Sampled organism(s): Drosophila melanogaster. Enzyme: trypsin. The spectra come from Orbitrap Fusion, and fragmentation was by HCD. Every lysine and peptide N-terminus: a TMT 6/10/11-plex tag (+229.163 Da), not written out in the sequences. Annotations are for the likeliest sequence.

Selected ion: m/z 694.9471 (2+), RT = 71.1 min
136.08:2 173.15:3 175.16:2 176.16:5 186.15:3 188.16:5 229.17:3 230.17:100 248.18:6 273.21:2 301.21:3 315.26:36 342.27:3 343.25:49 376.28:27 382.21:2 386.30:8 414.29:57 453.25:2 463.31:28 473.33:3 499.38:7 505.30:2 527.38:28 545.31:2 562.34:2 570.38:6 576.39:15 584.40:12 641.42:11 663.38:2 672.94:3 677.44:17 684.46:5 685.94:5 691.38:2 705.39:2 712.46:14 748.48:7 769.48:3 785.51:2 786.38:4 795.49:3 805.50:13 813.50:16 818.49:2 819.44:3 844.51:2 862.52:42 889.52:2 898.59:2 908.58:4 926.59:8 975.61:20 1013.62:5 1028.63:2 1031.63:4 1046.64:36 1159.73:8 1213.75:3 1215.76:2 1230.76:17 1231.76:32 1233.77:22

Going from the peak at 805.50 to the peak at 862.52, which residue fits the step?
Spacing 57.02 -> glycine (G), residue mass 57.02.

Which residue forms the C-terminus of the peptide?
Lysine, written K.

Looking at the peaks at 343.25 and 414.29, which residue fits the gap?
The spacing comes out at 71.04. That corresponds to alanine (A), residue mass 71.04.

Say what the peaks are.
y1 +K 376.28, y2 +S 463.31, y3 +L 576.39, y4 +T 677.44, y5 +A 748.48, y6 +G 805.50, y7 +G 862.52, y8 +L 975.61, y9 +A 1046.64, b1 +I 343.25, b2 +A 414.29, b3 +L 527.38, b4 +G 584.40, b5 +G 641.42, b6 +A 712.46, b7 +T 813.50, b8 +L 926.59, b9 +S 1013.62, y7-H2O 844.51, y9-H2O 1028.63, b7-H2O 795.49, b8-H2O 908.58, a1 315.26, a2 386.30, a3 499.38, a6 684.46, a7 785.51, a8 898.59, p-H2O^2+ 685.94, tag ion 230.17

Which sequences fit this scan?
* IALGGATLSK | 99%

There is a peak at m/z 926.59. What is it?
m/z 926.59 is labelled b8, which refers to the first 8 residues (IALGGATL), charge 1+.

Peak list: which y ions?
y1, y2, y3, y4, y5, y6, y7, y8 and y9.